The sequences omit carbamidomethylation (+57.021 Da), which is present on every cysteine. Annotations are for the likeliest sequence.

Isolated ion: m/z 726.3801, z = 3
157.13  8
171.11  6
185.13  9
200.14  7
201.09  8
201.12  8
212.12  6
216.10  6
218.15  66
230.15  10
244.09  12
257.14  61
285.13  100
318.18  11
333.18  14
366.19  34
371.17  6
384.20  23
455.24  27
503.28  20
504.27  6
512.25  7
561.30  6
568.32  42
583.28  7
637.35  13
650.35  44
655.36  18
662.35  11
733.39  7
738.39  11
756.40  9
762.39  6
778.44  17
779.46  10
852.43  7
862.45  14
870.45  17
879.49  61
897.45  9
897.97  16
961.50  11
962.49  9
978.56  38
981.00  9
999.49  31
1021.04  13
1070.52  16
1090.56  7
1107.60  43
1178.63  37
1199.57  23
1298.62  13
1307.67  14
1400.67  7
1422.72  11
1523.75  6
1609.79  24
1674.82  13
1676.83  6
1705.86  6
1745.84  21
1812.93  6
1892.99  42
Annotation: y2 +AK at 218.15; y3 +D at 333.18; y5 +GI at 503.28; y6 +F at 650.35; y7 +K at 778.44; y8 +T at 879.49; y9 +V at 978.56; y10 +E at 1107.60; y11 +A at 1178.63; y12 +E at 1307.67; y15 +STN at 1609.79; y17++ +AL at 897.45; y18 +V at 1892.99; b2 +HF at 285.13; b3 +V at 384.20; b4 +A at 455.24; b5 +L at 568.32; b6 +S at 655.36; b7 +T at 756.40; b8 +N at 870.45; b9 +E at 999.49; b10 +A at 1070.52; b11 +E at 1199.57; b12 +V at 1298.62; y2-H2O at 200.14; y2-NH3 at 201.12; y10-NH3 at 1090.56; y16-NH3 at 1705.86; b3-H2O at 366.19; b6-H2O at 637.35; b7-H2O at 738.39; b8-H2O at 852.43; a2 at 257.14; int(AL-CO) at 157.13; int(VA) at 171.11; int(AL) at 185.13; int(EA) at 201.09; int(TN) at 216.10; int(TK) at 230.15; int(NE) at 244.09; int(FVA) at 318.18
Leading candidate: HFVALSTNEAEVTKFGIDAK
Confidence: 0.99
Precursor error: +0.9 ppm
Share of listed intensity explained: 82%
Cleavages seen: 16 of 19
Measured neutral mass: 2176.118 Da

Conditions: Taxonomy: Sordaria macrospora. The peptides come from proteins digested with trypsin.